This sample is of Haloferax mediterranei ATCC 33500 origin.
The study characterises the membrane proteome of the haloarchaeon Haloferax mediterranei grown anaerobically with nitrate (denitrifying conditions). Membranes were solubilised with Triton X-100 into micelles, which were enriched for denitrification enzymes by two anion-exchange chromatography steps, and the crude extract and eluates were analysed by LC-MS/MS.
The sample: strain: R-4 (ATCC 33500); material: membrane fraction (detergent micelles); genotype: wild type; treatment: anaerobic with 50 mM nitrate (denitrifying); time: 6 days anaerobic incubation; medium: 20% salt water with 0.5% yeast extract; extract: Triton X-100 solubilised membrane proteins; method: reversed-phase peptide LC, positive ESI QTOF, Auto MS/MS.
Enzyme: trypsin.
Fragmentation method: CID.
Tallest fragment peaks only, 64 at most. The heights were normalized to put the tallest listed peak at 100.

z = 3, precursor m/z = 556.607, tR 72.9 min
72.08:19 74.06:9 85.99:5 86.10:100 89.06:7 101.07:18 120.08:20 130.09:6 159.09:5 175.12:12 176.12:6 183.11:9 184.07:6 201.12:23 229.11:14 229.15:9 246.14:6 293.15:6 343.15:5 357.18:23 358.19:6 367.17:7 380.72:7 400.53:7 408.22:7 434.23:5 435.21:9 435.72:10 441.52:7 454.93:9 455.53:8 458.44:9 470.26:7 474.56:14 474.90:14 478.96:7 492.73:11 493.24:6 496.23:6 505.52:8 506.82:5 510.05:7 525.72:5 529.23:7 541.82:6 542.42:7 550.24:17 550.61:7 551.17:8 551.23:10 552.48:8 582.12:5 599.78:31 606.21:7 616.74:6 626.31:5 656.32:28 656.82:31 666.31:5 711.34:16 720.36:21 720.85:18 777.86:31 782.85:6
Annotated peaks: {"175.12": "y1 +R", "435.21": "y6++", "492.73": "y7++ +D", "550.24": "y8++ +D", "599.78": "y9++ +V", "656.32": "y10++ +L", "720.36": "y11++ +Q", "777.86": "y12++ +D", "229.11": "b2 +LD", "357.18": "b3 +Q", "470.26": "b4 +L", "711.34": "y11-H2O++", "201.12": "a2", "550.61": "precursor-H2O+++", "72.08": "immonium V", "86.10": "immonium L/I", "101.07": "immonium Q", "120.08": "immonium F", "656.82": "y10++ iso1"}
Candidates, best first:
#1 LDQLVDDFDRFER, probability 99%
Molecular formula: C73H110N20O25 | Calculated mass: 1666.7951 Da | Intensity explained: 57% | Backbone bonds with an ion: 8 of 12 | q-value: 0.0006